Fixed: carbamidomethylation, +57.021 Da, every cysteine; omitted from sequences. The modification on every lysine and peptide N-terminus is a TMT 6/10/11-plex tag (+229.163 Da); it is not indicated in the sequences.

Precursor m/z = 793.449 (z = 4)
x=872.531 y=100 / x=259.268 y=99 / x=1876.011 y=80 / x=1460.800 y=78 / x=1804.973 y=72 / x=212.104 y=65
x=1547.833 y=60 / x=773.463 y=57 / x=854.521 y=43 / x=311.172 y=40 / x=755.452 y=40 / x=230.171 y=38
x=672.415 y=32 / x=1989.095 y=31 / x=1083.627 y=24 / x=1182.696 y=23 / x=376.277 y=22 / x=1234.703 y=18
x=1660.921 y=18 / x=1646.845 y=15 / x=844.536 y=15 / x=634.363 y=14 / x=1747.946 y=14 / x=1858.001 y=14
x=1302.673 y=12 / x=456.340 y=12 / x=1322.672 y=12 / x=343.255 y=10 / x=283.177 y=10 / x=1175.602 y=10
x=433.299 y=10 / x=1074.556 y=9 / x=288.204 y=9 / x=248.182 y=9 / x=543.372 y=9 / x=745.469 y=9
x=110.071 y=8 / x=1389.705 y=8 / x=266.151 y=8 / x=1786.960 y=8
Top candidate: LLSETVPNVIAGSISPEKQDEEK (99%)
Elemental formula: C131[13C]12H239N30[15N]3O46
Calculated monoisotopic mass: 3169.7691 Da
Intensity explained: 81%
Bonds covered: 17 of 22
From protein: Methionyl-tRNA formyltransferase (fmt, P94463)
Protein positions: 176-198
Species: Bacillus subtilis
Precursor neutral mass: 3169.767 Da
What each peak is: 212.104 is internal PN, 230.171 is whole tag, 311.172 is internal VPN, 343.255 is b1, 376.277 is y1, 456.340 is b2, 543.372 is b3, 634.363 is y3, 672.415 is b4, 745.469 is a5, 755.452 is b5-H2O, 773.463 is b5, 844.536 is a6, 854.521 is b6-H2O, 872.531 is b6, 1083.627 is b8, 1182.696 is b9, 1234.703 is y6, 1460.800 is y8, 1547.833 is y9, 1660.921 is y10, 1747.946 is y11, 1786.960 is y12-H2O, 1804.973 is y12, 1858.001 is y13-H2O, 1876.011 is y13, 1989.095 is y14

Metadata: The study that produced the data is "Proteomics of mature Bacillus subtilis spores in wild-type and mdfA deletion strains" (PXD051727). The sample is from Bacillus subtilis PY79. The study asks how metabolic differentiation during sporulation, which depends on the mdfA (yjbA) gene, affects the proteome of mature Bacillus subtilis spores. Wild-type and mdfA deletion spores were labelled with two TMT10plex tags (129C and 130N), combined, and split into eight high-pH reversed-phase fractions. Conditions of this sample: strain: PY79; material: mature spores; extract: high pH reversed-phase peptide fraction; fraction: 4. Enzyme used for proteolysis: trypsin. The instrument used was Orbitrap Fusion.